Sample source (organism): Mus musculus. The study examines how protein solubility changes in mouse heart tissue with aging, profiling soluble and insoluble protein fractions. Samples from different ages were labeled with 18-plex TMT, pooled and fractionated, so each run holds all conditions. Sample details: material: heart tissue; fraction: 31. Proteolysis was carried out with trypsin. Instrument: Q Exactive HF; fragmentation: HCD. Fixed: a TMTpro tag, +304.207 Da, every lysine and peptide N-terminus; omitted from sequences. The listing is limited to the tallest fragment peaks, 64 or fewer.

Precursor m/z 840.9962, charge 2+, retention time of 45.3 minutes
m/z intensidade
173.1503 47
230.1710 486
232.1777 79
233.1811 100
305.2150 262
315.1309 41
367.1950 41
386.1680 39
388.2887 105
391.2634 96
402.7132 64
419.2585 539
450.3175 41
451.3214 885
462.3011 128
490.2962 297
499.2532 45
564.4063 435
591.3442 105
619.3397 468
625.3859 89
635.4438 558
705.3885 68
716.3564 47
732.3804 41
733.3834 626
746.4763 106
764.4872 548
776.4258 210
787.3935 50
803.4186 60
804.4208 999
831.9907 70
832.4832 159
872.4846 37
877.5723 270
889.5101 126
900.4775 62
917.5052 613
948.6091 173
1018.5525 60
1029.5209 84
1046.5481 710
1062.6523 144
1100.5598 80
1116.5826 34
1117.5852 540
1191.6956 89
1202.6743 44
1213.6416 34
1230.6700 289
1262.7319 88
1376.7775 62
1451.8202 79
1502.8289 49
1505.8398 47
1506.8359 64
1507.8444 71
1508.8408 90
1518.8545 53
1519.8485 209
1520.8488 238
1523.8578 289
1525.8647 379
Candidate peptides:
1) NAENAIEALK | 99%
Error: +4.5 ppm
Matched intensity: 78%
Neutral mass: 1679.978 Da
Assignments: y1+ 451.3214, y2+ 564.4063, y3+ 635.4438, y4+ 764.4872, y5+ 877.5723, y6+ 948.6091, y7+ 1062.6523, y8+ 1191.6956, y9+ 1262.7319, b1+ 419.2585, b2+ 490.2962, b3+ 619.3397, b4+ 733.3834, b5+ 804.4208, b6+ 917.5052, b7+ 1046.5481, b8+ 1117.5852, b9+ 1230.6700, y4-H2O+ 746.4763, b4-NH3+ 716.3564, b5-NH3+ 787.3935, b6-NH3+ 900.4775, b7-NH3+ 1029.5209, b8-NH3+ 1100.5598, b9-NH3+ 1213.6416, a1+ 391.2634, a2+ 462.3011, a3+ 591.3442, a4+ 705.3885, a5+ 776.4258, a6+ 889.5101, a7+ 1018.5525, a9+ 1202.6743, p-H2O++ 831.9907, p-NH3++ 832.4832, AEN internal 315.1309, AENA internal 386.1680, tag ion 305.2150